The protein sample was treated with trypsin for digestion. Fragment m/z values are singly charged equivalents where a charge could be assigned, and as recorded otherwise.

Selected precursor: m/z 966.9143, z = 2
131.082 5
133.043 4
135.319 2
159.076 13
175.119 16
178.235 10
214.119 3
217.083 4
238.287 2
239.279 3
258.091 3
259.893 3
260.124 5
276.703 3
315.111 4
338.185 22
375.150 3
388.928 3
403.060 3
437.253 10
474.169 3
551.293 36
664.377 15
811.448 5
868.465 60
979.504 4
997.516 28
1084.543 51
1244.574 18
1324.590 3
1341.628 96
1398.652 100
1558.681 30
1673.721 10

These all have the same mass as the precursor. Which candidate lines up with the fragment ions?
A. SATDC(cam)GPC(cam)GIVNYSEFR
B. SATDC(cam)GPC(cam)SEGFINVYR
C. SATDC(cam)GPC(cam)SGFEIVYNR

Select B (SATDC(cam)GPC(cam)SEGFINVYR).

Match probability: 0.99
What each peak is: 131.082 a2, 133.043 immonium C(cam), 159.076 b2, 175.119 y1, 214.119 internal NV, 217.083 internal TD, 258.091 internal PC(cam), 260.124 b3, 315.111 internal C(cam)GP, 338.185 y2, 375.150 b4, 437.253 y3, 474.169 internal PC(cam)SE, 551.293 y4, 664.377 y5, 811.448 y6, 868.465 y7, 979.504 y8-18, 997.516 y8, 1084.543 y9, 1244.574 y10, 1324.590 y11-17, 1341.628 y11, 1398.652 y12, 1558.681 y13, 1673.721 y14